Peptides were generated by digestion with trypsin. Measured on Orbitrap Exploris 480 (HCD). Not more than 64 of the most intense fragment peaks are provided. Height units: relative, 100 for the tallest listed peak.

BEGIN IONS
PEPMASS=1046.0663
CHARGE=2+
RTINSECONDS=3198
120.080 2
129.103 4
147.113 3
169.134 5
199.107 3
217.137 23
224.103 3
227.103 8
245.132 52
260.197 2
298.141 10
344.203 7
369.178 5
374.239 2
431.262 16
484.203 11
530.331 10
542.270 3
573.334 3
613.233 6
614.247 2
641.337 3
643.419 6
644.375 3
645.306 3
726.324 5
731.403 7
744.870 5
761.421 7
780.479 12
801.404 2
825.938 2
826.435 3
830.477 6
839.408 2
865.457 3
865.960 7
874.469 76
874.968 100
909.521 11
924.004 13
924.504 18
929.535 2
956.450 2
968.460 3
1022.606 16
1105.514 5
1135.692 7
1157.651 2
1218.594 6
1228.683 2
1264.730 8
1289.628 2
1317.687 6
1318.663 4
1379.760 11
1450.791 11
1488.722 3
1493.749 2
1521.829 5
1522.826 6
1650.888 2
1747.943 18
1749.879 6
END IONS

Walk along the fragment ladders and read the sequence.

A neutral mass of 2090.118 Da follows from the precursor at m/z 1046.0663 with charge 2+.

The y ions, taken from the C-terminus, build up from water plus a proton (19.018):
y1 147.113: +128.095 = K
y2 260.197: +113.084 = L/I
y3 374.239: +114.042 = N
y4 431.262: +57.023 = G
y5 530.331: +99.069 = V
y6 643.419: +113.088 = L/I
y7 780.479: +137.060 = H
y8 909.521: +129.042 = E
y9 1022.606: +113.085 = L/I
y10 1135.692: +113.086 = L/I
y11 1264.730: +129.038 = E
y12 1379.760: +115.030 = D
y13 1450.791: +71.031 = A
y14 1521.829: +71.038 = A
y15 1650.888: +129.059 = E
y16 1747.943: +97.055 = P
Delta mass, final y ion to intact peptide (MH+): 343.18 = residues not identified by this step

b series, N-terminal residue first, counted from a proton (1.007):
b2 245.132: +244.125 = tentatively F + P, or L/I + M, order unknown
b3 344.203: +99.071 = V
b 641.337: +297.134 = residues not identified by this step
b 956.450: +315.113 = tentatively E + W, order unknown

The steps fix [244.125 Da]VPEAADELLEHLVGNLK, where a mass stands for residues that they leave open. L is written for L/I.

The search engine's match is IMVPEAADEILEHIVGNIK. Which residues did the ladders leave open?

Gap 244.125 -> IM (244.125)
Calculated mass 2090.108 Da; observed 2090.118 Da.

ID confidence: almost certain, 99%
Peak identities:
  129.103 y1-H2O
  147.113 y1
  199.107 int(PE-CO)
  217.137 a2
  227.103 int(PE)
  245.132 b2
  260.197 y2
  298.141 int(PEA)
  344.203 b3
  369.178 int(PEAA)
  374.239 y3
  431.262 y4
  484.203 int(PEAAD)
  530.331 y5
  641.337 b6
  643.419 y6
  761.421 y14++
  780.479 y7
  825.938 y15++
  826.435 y15++ isotope
  865.457 y16-H2O++
  865.960 y16-NH3++
  874.469 y16++
  874.968 y16++ isotope
  909.521 y8
  924.004 y17++
  924.504 y17++ isotope
  956.450 b9
  1022.606 y9
  1135.692 y10
  1264.730 y11
  1379.760 y12
  1450.791 y13
  1521.829 y14
  1522.826 y14 isotope
  1650.888 y15
  1747.943 y16